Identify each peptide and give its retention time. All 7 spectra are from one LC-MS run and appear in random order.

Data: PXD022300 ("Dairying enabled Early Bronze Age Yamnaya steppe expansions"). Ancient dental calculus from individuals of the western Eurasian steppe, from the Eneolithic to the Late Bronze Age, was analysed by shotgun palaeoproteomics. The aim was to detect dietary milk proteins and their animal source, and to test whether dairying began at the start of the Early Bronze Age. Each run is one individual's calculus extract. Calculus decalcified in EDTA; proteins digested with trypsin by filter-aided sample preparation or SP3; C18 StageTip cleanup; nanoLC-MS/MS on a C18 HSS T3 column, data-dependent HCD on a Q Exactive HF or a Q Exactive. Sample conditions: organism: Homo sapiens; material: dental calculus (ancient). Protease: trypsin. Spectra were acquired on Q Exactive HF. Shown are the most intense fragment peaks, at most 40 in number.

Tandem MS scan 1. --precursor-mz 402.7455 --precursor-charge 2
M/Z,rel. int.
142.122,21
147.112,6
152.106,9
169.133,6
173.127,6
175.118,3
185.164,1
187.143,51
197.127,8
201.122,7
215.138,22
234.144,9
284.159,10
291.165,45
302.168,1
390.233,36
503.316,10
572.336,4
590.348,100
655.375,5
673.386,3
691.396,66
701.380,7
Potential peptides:
* LTSLVGSK	99%
Peak labels: 147.112 = y1; 234.144 = y2; 291.165 = y3; 390.233 = y4; 503.316 = y5; 590.348 = y6; 691.396 = y7; 215.138 = b2; 302.168 = b3; 572.336 = y6-H2O; 673.386 = y7-H2O; 197.127 = b2-H2O; 284.159 = b3-H2O; 187.143 = a2; 173.127 = internal-SL-CO; 201.122 = internal-SL
tR = 21.2 min

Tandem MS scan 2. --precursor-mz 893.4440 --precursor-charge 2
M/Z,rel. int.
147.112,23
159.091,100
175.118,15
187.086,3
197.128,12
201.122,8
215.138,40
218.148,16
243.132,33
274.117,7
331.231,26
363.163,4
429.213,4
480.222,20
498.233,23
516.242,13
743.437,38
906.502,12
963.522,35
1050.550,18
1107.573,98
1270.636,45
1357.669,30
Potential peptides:
* EIWSYGSGYGGNAILAK	99%
Peak labels: 147.112 = y1; 218.148 = y2; 331.231 = y3; 743.437 = y8; 906.502 = y9; 963.522 = y10; 1050.550 = y11; 1107.573 = y12; 1270.636 = y13; 1357.669 = y14; 243.132 = b2; 429.213 = b3; 516.242 = b4; 201.122 = y2-NH3; 498.233 = b4-H2O; 215.138 = a2; 274.117 = internal-WS; 159.091 = imm W
tR = 54.1 min

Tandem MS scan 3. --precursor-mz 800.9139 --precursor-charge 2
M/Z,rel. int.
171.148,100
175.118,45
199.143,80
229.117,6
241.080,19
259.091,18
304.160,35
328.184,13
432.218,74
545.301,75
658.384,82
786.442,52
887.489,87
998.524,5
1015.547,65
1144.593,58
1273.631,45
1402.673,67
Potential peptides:
* VVEEEQTQLLQER	99%
Peak labels: 175.118 = y1; 304.160 = y2; 432.218 = y3; 545.301 = y4; 658.384 = y5; 786.442 = y6; 887.489 = y7; 1015.547 = y8; 1144.593 = y9; 1273.631 = y10; 1402.673 = y11; 199.143 = b2; 328.184 = b3; 998.524 = y8-NH3; 171.148 = a2; 229.117 = internal-VE; 241.080 = internal-EE-H2O; 259.091 = internal-EE
tR = 31.1 min

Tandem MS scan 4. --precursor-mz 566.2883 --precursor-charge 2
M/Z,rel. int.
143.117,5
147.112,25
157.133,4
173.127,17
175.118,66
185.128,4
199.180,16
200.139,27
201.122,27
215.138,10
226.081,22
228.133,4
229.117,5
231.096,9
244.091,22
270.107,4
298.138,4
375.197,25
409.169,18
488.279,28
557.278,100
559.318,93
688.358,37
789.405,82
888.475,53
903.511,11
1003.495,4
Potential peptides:
* QDVTEALAER	99%
Peak labels: 175.118 = y1; 375.197 = y3; 488.279 = y4; 559.318 = y5; 688.358 = y6; 789.405 = y7; 888.475 = y8; 1003.495 = y9; 244.091 = b2; 226.081 = b2-H2O; 557.278 = p-H2O++; 157.133 = internal-AL-CO; 173.127 = internal-VT-CO; 185.128 = internal-AL; 201.122 = internal-VT; 231.096 = internal-TE
tR = 26.4 min

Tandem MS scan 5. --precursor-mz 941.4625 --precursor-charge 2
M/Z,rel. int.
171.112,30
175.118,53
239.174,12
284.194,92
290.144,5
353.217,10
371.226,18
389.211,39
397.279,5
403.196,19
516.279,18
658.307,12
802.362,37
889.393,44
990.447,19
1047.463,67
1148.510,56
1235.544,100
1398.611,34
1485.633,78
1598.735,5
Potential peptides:
* VAILSYSTGTSGSGPDVDR	99%
Peak labels: 175.118 = y1; 290.144 = y2; 389.211 = y3; 658.307 = y6; 802.362 = y8; 889.393 = y9; 990.447 = y10; 1047.463 = y11; 1148.510 = y12; 1235.544 = y13; 1398.611 = y14; 1485.633 = y15; 171.112 = b2; 284.194 = b3; 397.279 = b4
tR = 41.2 min

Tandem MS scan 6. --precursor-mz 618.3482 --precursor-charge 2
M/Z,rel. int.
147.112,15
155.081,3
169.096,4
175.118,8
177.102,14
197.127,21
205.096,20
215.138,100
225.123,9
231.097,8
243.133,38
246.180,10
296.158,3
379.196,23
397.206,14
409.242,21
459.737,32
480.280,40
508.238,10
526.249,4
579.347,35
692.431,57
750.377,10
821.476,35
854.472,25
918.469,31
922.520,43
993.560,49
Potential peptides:
* ELATELVAYVK	99%
Peak labels: 147.112 = y1; 246.180 = y2; 409.242 = y3; 480.280 = y4; 579.347 = y5; 692.431 = y6; 821.476 = y7; 922.520 = y8; 993.560 = y9; 243.133 = b2; 225.123 = b2-H2O; 296.158 = b3-H2O; 397.206 = b4-H2O; 526.249 = b5-H2O; 215.138 = a2; 231.097 = internal-TE
tR = 57.0 min

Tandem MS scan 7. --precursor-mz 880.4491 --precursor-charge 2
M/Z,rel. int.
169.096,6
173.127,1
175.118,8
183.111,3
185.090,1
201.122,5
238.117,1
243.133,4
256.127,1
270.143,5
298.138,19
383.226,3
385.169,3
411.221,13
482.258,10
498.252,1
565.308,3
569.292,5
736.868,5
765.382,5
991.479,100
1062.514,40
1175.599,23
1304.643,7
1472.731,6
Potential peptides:
* VTSPAELAPEAEAFTAR	99%
Peak labels: 175.118 = y1; 565.308 = y5; 765.382 = y7; 991.479 = y9; 1062.514 = y10; 1175.599 = y11; 1304.643 = y12; 1472.731 = y14; 736.868 = y14++; 201.122 = b2; 183.111 = b2-H2O; 270.143 = b3-H2O; 173.127 = a2; 169.096 = internal-PA; 185.090 = internal-SP; 238.117 = internal-SPA-H2O; 243.133 = internal-EL; 256.127 = internal-SPA; 298.138 = internal-PAE; 385.169 = internal-SPAE; 411.221 = internal-PAEL; 482.258 = internal-PAELA
tR = 52.6 min